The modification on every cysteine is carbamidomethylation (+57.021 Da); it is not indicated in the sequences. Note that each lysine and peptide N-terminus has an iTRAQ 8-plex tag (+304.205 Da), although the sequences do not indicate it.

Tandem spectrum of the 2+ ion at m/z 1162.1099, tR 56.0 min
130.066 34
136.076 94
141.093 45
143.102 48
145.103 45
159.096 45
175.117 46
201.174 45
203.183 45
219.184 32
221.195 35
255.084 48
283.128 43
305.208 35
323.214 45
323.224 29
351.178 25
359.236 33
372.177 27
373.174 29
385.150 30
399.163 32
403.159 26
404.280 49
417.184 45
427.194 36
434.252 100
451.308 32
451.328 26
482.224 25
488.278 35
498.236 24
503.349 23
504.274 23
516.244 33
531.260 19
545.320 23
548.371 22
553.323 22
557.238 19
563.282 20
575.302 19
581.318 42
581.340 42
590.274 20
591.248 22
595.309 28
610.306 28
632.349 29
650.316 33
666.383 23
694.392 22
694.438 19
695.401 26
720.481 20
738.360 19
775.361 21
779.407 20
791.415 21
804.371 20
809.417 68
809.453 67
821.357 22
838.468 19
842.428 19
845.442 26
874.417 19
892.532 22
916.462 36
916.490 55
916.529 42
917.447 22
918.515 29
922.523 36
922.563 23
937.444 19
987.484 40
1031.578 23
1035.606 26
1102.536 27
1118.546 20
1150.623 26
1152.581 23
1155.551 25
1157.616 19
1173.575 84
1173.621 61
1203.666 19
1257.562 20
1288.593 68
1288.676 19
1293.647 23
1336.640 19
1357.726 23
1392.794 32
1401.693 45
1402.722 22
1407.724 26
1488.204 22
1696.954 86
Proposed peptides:
#1 EFLDLIDAADATAQGEIAR (99%)
Mods: only the fixed ones; Formula: C94[13C]7H163N26[15N]O35; Theoretical neutral mass: 2322.2010 Da; Share of listed intensity explained: 27%; Bond coverage: 13 of 18; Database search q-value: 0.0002; Measured neutral mass: 2322.205 Da
Fragment annotation: y1 (175.117) | tag ion (305.208) | y3 (359.236) | b1 (434.252) | y4 (488.278) | a2 (553.323) | b2 (581.318) | b3 (694.392) | b4-H2O (791.415) | b4 (809.417) | y8 (845.442) | y9 (916.490) | b5 (922.523) | b6 (1035.606) | y11 (1102.536) | b7 (1150.623) | y12-H2O (1155.551) | y12 (1173.575) | b8-H2O (1203.666) | y13 (1288.593) | y14 (1401.693) | b10 (1407.724)

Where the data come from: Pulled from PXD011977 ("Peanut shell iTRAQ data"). Organism: Arachis hypogaea. Digest: trypsin. The mass spectrometer was TripleTOF 5600.